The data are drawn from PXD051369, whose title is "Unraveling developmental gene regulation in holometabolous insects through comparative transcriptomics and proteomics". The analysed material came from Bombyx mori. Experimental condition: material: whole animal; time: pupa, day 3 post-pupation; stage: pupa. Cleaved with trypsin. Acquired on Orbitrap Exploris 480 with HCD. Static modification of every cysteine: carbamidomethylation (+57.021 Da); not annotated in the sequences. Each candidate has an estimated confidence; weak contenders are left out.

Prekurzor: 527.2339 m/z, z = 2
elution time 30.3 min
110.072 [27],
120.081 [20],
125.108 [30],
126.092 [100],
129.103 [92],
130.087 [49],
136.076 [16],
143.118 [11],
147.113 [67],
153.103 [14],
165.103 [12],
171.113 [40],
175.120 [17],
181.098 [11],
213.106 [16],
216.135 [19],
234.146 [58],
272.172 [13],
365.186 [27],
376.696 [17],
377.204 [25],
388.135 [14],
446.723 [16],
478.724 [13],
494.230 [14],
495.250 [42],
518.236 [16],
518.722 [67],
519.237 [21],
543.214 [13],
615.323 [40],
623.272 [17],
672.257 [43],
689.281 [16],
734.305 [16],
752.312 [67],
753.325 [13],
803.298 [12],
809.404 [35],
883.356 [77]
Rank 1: (ac)-KMEEEMSK
Probability correct: 0.90
Molecular formula: C42H72N10O17S2; Calculated mass: 1052.4518 Da; Precursor mass error: +1.3 ppm; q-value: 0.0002; Precursor neutral mass: 1052.453 Da; Residues whose order the peaks leave open: none
Explained peaks: 147.113 -> y1, 234.146 -> y2, 365.186 -> y3, 494.230 -> y4, 623.272 -> y5, 752.312 -> y6, 883.356 -> y7, 171.113 -> b1, 689.281 -> b5, 129.103 -> y1-H2O, 130.087 -> y1-NH3, 216.135 -> y2-H2O, 734.305 -> y6-H2O, 543.214 -> b4-NH3, 672.257 -> b5-NH3, 803.298 -> b6-NH3, 143.118 -> a1, 518.722 -> prec-NH3++, 388.135 -> internal-EEE